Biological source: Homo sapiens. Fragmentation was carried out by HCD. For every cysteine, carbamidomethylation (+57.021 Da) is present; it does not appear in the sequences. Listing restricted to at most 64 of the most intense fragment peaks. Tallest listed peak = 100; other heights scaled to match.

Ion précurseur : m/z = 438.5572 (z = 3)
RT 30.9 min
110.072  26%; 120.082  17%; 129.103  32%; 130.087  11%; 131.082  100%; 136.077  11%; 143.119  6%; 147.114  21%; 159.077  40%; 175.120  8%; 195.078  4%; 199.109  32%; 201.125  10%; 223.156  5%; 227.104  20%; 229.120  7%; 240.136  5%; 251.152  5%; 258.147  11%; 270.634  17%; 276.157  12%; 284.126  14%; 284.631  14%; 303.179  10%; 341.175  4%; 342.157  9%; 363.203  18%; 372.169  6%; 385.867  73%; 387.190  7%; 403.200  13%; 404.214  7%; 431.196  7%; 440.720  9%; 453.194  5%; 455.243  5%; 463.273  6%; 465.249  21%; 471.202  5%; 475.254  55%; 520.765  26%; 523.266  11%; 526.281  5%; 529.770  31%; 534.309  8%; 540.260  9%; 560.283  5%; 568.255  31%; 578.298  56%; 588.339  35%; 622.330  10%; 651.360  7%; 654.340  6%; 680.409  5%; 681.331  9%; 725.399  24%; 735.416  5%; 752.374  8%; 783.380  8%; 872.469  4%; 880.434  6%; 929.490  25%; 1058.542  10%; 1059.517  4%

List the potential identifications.
SAPEGFHIAQEK
Match confidence: 99%

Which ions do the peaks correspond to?
131.082 = a2; 385.867 = y10³⁺; 578.298 = y10²⁺; 475.254 = y4; 159.077 = b2; 588.339 = y5; 199.109 = PE-CO internal; 129.103 = y1-H2O; 529.770 = y9²⁺; 568.255 = PEGFH internal; 110.072 = imm H; 520.765 = y9-H2O²⁺; 929.490 = y8; 725.399 = y6; 147.114 = y1; 465.249 = y8²⁺; 227.104 = PE internal; 363.203 = y6²⁺; 120.082 = imm F; 284.126 = PEG internal; 276.157 = y2; 130.087 = y1-NH3; 258.147 = y2-H2O; 1058.542 = y9; 342.157 = GFH internal; 431.196 = PEGF internal; 404.214 = y3; 387.190 = y3-NH3; 471.202 = EGFH internal; 455.243 = GFHI internal; 223.156 = HI-CO internal; 251.152 = HI internal; 872.469 = y7